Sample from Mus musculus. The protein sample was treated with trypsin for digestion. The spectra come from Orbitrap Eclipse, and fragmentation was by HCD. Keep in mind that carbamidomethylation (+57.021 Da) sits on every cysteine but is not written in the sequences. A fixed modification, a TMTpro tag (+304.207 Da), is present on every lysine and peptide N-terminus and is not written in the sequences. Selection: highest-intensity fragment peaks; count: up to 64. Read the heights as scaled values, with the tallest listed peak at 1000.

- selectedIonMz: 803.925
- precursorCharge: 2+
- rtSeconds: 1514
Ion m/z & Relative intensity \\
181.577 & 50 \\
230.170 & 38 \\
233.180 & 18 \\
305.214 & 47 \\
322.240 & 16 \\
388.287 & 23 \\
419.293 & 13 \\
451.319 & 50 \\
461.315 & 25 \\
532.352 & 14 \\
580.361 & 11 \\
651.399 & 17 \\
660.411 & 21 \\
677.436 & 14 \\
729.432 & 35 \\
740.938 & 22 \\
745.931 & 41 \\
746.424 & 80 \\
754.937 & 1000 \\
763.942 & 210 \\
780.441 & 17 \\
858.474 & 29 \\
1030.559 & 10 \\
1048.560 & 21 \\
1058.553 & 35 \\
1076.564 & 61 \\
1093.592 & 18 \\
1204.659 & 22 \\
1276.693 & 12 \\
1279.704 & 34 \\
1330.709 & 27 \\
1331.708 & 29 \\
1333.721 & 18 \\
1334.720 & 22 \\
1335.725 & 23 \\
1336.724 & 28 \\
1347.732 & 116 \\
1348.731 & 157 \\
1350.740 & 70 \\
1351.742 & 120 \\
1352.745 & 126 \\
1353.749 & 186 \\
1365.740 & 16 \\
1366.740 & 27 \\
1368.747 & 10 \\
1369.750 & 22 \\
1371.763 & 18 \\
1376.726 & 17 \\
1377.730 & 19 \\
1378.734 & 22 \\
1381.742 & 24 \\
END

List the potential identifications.
RAQS[Phospho]EAEK
Assignment confidence: near certain
Alternative assignments: -

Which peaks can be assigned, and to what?
precursor-H3PO4(2+) 754.937
y1 451.319
intact tag 305.214
b4-H3PO4 729.432
b7-H3PO4 1058.553
b5-H3PO4 858.474
b1 461.315
b3 660.411
y7-H3PO4 1048.560
y4 780.441
y3 651.399
b2 532.352
y2 580.361

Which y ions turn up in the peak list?
y1, y2, y3 and y4.

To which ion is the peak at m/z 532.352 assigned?
Identity of m/z 532.352: b2 - the first 2 residues (RA), charge 1+.

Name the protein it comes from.
Moesin (Msn, P26041), residues 381 to 388.